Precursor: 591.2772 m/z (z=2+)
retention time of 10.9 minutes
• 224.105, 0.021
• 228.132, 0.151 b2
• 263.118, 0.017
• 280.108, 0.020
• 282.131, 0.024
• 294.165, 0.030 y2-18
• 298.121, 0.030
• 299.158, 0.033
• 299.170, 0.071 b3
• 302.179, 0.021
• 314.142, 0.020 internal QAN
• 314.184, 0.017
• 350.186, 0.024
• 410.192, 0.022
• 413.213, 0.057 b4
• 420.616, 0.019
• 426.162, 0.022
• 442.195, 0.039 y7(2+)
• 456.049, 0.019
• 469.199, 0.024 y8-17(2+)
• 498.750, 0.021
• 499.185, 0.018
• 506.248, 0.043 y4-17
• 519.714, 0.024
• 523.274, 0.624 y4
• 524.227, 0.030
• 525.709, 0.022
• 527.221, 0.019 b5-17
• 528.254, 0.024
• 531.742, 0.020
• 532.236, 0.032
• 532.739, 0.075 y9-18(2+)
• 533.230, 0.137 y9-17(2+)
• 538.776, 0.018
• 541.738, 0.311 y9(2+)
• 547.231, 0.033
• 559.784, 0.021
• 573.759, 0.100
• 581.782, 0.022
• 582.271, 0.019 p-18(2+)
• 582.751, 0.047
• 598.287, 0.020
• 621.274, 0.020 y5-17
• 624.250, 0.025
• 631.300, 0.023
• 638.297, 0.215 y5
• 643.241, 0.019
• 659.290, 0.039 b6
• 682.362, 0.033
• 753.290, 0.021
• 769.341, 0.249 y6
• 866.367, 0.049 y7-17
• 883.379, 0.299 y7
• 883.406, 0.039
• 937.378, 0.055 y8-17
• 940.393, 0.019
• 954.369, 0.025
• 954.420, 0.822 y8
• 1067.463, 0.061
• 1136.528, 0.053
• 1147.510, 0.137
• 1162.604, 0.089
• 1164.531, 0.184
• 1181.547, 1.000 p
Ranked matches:
1) VQANMDPNHR 99%
Mass error: -0.8 ppm; Intensity explained: 75%; Bonds covered: 6 of 9; Source protein: Peptide chain release factor 3 (prfC, A0A0H3C769); Organism: Caulobacter vibrioides; Order not shown by the fragments: P7-R10

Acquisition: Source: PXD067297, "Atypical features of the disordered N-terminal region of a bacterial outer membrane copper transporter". The sample material stems from Caulobacter vibrioides NA1000. Sample details: strain: NA1000; medium: PYE. enzyme=trypsin. The measurements were made on timsTOF Pro.